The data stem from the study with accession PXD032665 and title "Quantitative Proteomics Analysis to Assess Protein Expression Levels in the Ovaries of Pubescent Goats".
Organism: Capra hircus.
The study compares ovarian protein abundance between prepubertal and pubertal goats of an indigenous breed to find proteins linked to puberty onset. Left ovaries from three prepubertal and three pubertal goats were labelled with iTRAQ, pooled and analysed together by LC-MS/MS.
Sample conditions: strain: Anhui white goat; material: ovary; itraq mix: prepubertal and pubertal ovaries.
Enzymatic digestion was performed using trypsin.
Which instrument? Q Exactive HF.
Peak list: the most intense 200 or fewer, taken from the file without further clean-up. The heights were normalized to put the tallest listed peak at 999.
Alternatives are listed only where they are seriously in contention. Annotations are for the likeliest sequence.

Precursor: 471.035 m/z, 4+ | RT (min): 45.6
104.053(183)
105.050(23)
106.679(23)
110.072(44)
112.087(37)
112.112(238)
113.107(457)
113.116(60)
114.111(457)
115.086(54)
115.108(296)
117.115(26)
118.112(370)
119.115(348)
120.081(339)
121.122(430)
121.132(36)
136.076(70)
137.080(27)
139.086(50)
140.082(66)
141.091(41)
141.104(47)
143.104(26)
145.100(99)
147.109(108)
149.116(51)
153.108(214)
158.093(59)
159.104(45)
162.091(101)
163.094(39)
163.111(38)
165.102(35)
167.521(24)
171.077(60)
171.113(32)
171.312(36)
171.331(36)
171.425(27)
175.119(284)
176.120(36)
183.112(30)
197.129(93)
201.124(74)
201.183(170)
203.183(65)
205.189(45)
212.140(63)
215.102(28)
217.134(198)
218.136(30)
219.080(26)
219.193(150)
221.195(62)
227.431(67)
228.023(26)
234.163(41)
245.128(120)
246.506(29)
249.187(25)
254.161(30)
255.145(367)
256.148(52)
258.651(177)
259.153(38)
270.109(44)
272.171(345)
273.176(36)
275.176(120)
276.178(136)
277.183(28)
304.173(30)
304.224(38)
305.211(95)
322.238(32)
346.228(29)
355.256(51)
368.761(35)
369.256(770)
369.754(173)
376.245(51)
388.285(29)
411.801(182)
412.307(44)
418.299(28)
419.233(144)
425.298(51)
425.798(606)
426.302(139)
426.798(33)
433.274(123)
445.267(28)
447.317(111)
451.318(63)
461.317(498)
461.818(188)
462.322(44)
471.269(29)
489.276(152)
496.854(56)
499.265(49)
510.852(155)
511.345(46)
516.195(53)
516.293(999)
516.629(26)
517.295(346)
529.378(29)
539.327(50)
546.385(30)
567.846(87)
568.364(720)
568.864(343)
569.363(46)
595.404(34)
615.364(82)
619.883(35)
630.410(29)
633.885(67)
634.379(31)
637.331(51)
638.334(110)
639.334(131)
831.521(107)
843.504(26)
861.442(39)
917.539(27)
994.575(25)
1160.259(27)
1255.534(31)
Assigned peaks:
- 175.119: y1
- 272.171: y2
- 419.233: y3
- 516.293: y4
- 258.651: y4(2+)
- 615.364: y5
- 861.442: y7
- 369.256: b1(2+)
- 425.798: b2(2+)
- 461.317: b3(2+)
- 510.852: b4(2+)
- 568.364: b5(2+)
- 633.885: b6(2+)
- 158.093: y1-17
- 254.161: y2-18
- 255.145: y2-17
- 499.265: y4-17
- 171.113: int(AV)
- 197.129: int(VP)
- 215.102: int(VN[Deamidated])
- 217.134: int(PF-28)
- 245.128: int(PF)
- 104.053: M immonium
- 112.087: R-17 immonium
- 305.211: whole tag
- 113.107: tag reporter
- 113.116: tag reporter
- 114.111: tag reporter
- 115.108: tag reporter
- 117.115: tag reporter
- 118.112: tag reporter
- 119.115: tag reporter
- 121.122: tag reporter
- 176.120: y1 iso1
- 218.136: int(PF-28) iso1
- 256.148: y2-17 iso1
- 259.153: y4(2+) iso1
- 273.176: y2 iso1
- 369.754: b1(2+) iso1
- 426.302: b2(2+) iso1
- 461.818: b3(2+) iso1
- 462.322: b3(2+) iso2
- 517.295: y4 iso1
- 568.864: b5(2+) iso1
- 569.363: b5(2+) iso2
Peptide call: [iTRAQ8plex]-K[iTRAQ8plex]LAVN[Deamidated]MVPFPR
How sure: high
Chemical formula: C73[13C]14H145N21[15N]2O20S; Calculated mass: 1880.1167 Da; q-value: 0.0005; Stretches of unproven order: none